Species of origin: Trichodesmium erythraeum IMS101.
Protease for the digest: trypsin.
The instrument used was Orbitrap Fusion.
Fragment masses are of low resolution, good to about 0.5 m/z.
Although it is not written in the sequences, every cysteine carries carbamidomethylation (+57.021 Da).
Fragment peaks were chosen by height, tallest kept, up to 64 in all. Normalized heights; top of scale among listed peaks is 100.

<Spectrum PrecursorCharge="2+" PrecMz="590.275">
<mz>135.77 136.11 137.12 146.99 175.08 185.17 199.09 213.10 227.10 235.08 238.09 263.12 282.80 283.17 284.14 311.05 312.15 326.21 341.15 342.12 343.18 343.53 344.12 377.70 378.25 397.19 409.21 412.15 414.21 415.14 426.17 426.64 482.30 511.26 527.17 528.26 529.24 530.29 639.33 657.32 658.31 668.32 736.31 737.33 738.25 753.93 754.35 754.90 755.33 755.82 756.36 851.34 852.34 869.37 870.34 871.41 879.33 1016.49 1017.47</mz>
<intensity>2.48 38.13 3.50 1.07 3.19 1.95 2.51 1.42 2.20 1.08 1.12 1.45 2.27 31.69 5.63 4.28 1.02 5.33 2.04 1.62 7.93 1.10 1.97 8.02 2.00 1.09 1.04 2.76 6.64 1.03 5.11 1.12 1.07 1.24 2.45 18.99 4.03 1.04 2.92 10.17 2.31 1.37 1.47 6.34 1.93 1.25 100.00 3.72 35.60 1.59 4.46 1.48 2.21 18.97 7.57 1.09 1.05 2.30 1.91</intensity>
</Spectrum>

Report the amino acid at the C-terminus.
The residue is arginine (R).

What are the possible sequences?
- YFDPENAPAR | 99%

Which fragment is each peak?
175.08,y1
343.18,y3
414.21,y4
528.26,y5
657.32,y6
754.35,y7
377.70,y7(2+)
869.37,y8
1016.49,y9
311.05,b2
426.17,b3
326.21,y3-17
639.33,y6-18
737.33,y7-17
852.34,y8-17
283.17,a2
415.14,y4 iso1
529.24,y5 iso1
658.31,y6 iso1
870.34,y8 iso1

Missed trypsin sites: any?
The peptide contains none.